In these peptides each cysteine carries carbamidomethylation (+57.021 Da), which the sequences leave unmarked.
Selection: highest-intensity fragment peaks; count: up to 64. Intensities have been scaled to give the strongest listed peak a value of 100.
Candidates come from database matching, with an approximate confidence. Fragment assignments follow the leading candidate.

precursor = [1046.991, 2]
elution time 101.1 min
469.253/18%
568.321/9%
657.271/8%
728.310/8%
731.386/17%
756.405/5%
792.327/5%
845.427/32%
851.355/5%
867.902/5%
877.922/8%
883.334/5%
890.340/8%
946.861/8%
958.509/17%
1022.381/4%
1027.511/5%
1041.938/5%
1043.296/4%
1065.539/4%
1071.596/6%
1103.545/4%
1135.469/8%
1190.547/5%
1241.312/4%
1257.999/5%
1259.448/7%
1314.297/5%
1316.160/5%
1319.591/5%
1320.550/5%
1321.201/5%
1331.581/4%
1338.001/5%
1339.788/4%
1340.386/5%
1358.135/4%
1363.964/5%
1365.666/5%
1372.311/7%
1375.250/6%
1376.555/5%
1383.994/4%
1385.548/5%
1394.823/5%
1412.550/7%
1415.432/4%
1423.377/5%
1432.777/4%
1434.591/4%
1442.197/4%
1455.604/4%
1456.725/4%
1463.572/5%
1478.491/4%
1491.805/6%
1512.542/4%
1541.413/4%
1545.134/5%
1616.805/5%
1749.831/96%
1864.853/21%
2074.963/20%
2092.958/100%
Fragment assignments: 469.25 (y3 +FFR) | 568.32 (y4 +V) | 731.39 (y5 +Y) | 845.43 (y6 +N) | 958.51 (y7 +I) | 1071.60 (y8 +L) | 1365.67 (y10 +M(+15.99)M(+15.99)) | 1749.83 (y14) | 1864.85 (y15 +D) | 657.27 (b6) | 728.31 (b7 +A) | 1022.38 (b9 +M(+15.99)M(+15.99)) | 1135.47 (b10 +L) | 2092.96 (precursor)
Candidates, best first:
1) DLDPDTAM(+15.99)M(+15.99)LINYVFFR | 99%
Molecular formula: C94H141N21O29S2; Intensity explained: 57%; From protein: Alpha-1-antiproteinase-like protein (antiprot1, A0A8C7PFG9); Residues: 219-235; Order not shown by the fragments: D1-L2, P4-T6, F15-R17

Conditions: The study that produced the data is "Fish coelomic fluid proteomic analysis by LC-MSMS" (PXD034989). Proteins were cut into peptides with trypsin. What were the spectra measured on? timsTOF Pro.